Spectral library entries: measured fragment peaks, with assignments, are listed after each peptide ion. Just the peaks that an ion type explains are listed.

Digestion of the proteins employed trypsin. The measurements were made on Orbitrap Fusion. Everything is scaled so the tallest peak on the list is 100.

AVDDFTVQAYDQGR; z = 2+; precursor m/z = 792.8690
  143.1173 26 (a2)
  171.1118 20 (b2)
  175.1183 26 (y1)
  232.1402 9 (y2)
  329.1830 9 (int(TVQ))
  360.1982 33 (y3)
  401.1664 20 (b4)
  475.2247 20 (y4)
  631.2739 20 (b6-H2O)
  638.2895 37 (y5)
  649.2830 15 (b6)
  709.3272 53 (y6)
  730.3398 12 (b7-H2O)
  819.3741 14 (y7-H2O)
  820.3628 28 (y7-NH3)
  837.3845 100 (y7)
  936.4525 59 (y8)
  1037.4991 68 (y9)
  1184.5609 14 (y10)
  1414.6233 17 (y12)
  1415.6279 18 (y12 isotope)
Posterior probability: 99%

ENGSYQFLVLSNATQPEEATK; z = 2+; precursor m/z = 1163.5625
  448.2374 9 (y4)
  533.1972 11 (b5-H2O)
  661.2545 11 (b6-H2O)
  674.3339 100 (y6)
  785.3661 13 (y7-NH3)
  802.3835 14 (y7)
  808.3240 25 (b7-H2O)
  903.4398 15 (y8)
  922.3997 9 (b8-NH3)
  974.4767 8 (y9)
  1020.4752 11 (b9-H2O)
  1038.5028 10 (b9)
  1088.5227 19 (y10)
  1175.5468 50 (y11)
  1288.6348 72 (y12)
  1387.6904 28 (y13)
  1500.7749 13 (y14)
  1647.8533 10 (y15)
Posterior probability: 99%

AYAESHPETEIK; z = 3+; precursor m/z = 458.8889
  129.1019 33 (y1-H2O)
  130.0859 15 (y1-NH3)
  136.0752 99 (imm(Y))
  147.1123 23 (y1)
  173.0918 6 (int(AE-CO))
  183.0761 9 (int(AE-H2O))
  197.1030 5 (int(SH-CO))
  201.0866 5 (int(AE))
  207.1124 100 (a2)
  225.0979 13 (int(SH))
  235.1074 19 (b2)
  260.1967 29 (y2)
  358.6953 5 (y6++)
  425.1785 15 (int(AESH))
  427.2253 11 (y7++)
  457.1931 9 (int(PETE))
  470.7406 22 (y8++)
  490.2880 7 (y4)
  526.2573 11 (y9-H2O++)
  535.2624 10 (y9++)
  561.7766 6 (y10-H2O++)
  570.2769 4 (int(PETEI))
  570.7814 91 (y10++)
  652.3131 15 (y11++)
  940.4733 11 (y8)
Posterior probability: 99%